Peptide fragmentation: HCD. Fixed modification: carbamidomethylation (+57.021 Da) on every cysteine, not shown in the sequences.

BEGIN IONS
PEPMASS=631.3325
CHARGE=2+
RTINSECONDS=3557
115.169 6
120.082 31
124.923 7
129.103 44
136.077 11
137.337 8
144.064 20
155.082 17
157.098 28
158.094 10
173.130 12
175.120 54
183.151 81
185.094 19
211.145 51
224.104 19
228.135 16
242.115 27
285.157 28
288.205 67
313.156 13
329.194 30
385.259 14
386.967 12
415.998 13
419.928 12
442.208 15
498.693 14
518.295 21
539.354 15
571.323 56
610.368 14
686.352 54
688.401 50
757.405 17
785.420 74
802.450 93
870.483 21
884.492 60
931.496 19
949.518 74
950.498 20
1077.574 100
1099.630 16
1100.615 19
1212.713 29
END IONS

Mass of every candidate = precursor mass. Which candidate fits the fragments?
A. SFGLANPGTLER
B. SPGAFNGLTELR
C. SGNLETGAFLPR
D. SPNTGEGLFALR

Choice B (SPGAFNGLTELR). The counts of b and y ions that match are 2 for A, 10 for B, 2 for C and 4 for D.

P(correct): 99%
Peak labels:
120.082: imm F
155.082: internal PG
157.098: a2
158.094: y1-NH3
175.120: y1
185.094: b2
224.104: b3-H2O
242.115: b3
285.157: a4
288.205: y2
313.156: b4
442.208: b5-H2O
518.295: y4
688.401: y6
785.420: y7-NH3
802.450: y7
931.496: y8-H2O
949.518: y8
1077.574: y10